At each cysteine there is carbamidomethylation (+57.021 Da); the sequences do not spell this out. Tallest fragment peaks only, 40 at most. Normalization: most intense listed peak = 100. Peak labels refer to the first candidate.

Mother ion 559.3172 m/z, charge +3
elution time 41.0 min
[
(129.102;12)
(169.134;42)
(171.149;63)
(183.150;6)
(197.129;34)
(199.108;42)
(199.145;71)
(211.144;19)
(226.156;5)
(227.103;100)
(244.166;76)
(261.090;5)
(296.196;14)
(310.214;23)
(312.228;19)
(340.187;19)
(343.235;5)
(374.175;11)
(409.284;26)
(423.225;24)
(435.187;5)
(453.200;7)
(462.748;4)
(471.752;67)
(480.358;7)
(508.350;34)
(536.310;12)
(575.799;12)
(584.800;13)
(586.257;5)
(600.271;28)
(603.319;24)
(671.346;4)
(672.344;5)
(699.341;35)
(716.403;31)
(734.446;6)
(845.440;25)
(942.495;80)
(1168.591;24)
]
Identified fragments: 129.10 = y_1-H2O, 169.13 = internal PV-CO, 171.15 = a_2, 183.15 = internal LP-CO, 197.13 = internal PV, 199.11 = internal PQ[Deamidated]-CO, 199.15 = b_2, 211.14 = internal LP, 226.16 = y_2-H2O, 227.10 = internal PQ[Deamidated], 244.17 = y_2, 261.09 = internal ME, 310.21 = internal VLP, 312.23 = b_3, 340.19 = internal PEI, 343.24 = y_3, 374.18 = internal EIM, 409.28 = b_4, 423.23 = y_7 2+, 453.20 = internal PQ[Deamidated]PE, 462.75 = y_8-H2O 2+, 471.75 = y_8 2+, 480.36 = a_5, 508.35 = b_5, 575.80 = y_10-H2O 2+, 584.80 = y_10 2+, 600.27 = internal PEIME, 603.32 = y_5, 699.34 = internal PEIMEV, 716.40 = y_6, 734.45 = b_7, 845.44 = y_7, 942.50 = y_8, 1168.59 = y_10
Potential peptides: {"VVLPVPQ[Deamidated]PEIMEVPK": 0.99}
Modifications: deamidation on Q7; Chemical formula: C78H130N16O22S; Share of listed intensity explained: 96%; From protein: Beta-casein (CSN2, P05814); Protein positions: 89-103; Taxon: Homo sapiens; Observed mass: 1674.930 Da

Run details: Sample species: Homo sapiens. Peptides were fragmented with HCD.